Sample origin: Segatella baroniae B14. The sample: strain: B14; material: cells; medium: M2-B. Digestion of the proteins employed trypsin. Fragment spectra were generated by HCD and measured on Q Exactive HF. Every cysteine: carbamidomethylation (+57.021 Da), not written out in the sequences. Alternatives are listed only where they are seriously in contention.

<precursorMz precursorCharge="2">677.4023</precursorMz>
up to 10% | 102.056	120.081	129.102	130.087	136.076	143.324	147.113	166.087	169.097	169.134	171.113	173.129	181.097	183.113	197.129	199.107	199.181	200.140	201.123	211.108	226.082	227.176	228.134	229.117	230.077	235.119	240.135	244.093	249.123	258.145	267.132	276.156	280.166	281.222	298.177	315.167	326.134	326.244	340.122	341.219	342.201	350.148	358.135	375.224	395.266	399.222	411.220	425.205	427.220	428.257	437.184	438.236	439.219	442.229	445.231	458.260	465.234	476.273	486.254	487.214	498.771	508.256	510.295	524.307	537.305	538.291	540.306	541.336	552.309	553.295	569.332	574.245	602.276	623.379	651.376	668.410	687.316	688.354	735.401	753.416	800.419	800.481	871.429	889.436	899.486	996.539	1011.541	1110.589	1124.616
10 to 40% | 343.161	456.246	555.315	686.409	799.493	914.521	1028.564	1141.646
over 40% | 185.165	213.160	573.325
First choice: VLLNDLIPTVEK (confidence 99%)
Modified residues: none
Molecular formula: C62H108N14O19
Error: -1.1 ppm
Share of listed intensity explained: 78%
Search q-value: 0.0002
From protein: Putative acetylxylan esterase (PBR_1373, D7SFG5)
Species: Segatella baroniae
Precursor neutral mass: 1352.790 Da
Residues whose order the peaks leave open: V1-L2
Peak identities: imm E at 102.06; y1-18 at 129.10; y1-17 at 130.09; y1 at 147.11; PT-28 internal at 171.11; TV-28 internal at 173.13; PT-18 internal at 181.10; TV-18 internal at 183.11; a2 at 185.17; PT internal at 199.11; LL-28 internal at 199.18; LN-28 internal at 200.14; TV internal at 201.12; b2 at 213.16; LL internal at 227.18; LN internal at 228.13; DL internal at 229.12; ND internal at 230.08; y2-18 at 258.15; y2 at 276.16; PTV-18 internal at 280.17; PTV internal at 298.18; b3 at 326.24; LLN internal at 341.22; DLI internal at 342.20; LND internal at 343.16; y3 at 375.22; PTVE internal at 427.22; LLND internal at 456.25; y4-18 at 458.26; y4 at 476.27; b5-18 at 537.31; b5-17 at 538.29; b5 at 555.32; y5 at 573.33; b6-17 at 651.38; y6 at 686.41; y7 at 799.49; y8 at 914.52; y9-17 at 1011.54; y9 at 1028.56; y10-17 at 1124.62; y10 at 1141.65